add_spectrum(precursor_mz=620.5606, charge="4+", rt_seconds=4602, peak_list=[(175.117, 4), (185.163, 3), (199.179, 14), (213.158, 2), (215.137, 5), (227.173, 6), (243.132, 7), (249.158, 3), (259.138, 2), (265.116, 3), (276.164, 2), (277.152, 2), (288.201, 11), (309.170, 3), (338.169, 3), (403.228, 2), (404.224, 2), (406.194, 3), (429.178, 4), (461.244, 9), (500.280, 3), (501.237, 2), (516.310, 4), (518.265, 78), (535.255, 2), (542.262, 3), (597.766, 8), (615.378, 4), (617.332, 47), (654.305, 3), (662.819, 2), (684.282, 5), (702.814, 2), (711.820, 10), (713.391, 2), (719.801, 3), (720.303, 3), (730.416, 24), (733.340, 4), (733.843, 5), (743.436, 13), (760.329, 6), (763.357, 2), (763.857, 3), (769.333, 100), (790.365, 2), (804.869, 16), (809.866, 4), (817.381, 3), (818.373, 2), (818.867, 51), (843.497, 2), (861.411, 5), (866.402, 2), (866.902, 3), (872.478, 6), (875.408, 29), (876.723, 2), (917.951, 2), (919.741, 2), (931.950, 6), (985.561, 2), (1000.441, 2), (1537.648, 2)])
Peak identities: 175.117 = y1+ +R | 276.164 = y2+ +T | 404.224 = y3+ +Q | 461.244 = y4+ +G | 518.265 = y5+ +G | 617.332 = y6+ +V | 309.170 = y6++ | 730.416 = y7+ +L | 843.497 = y8+ +I | 763.357 = y14++ | 1537.648 = b15+ | 259.138 = y2-NH3+ | 501.237 = y5-NH3+ | 713.391 = y7-NH3+ | 763.857 = y14++ isotope
Best match: VALQDAGLSVSDIDDVILVGGQTR plus a calcium ion in place of two protons (+37.947 Da), site not determined [low, 40%]; or something unlisted [low, 60%]
Measured neutral mass: 2478.213 Da

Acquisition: For digestion, trypsin was used. Acquisition details: instrument Orbitrap Fusion Lumos, fragmentation HCD.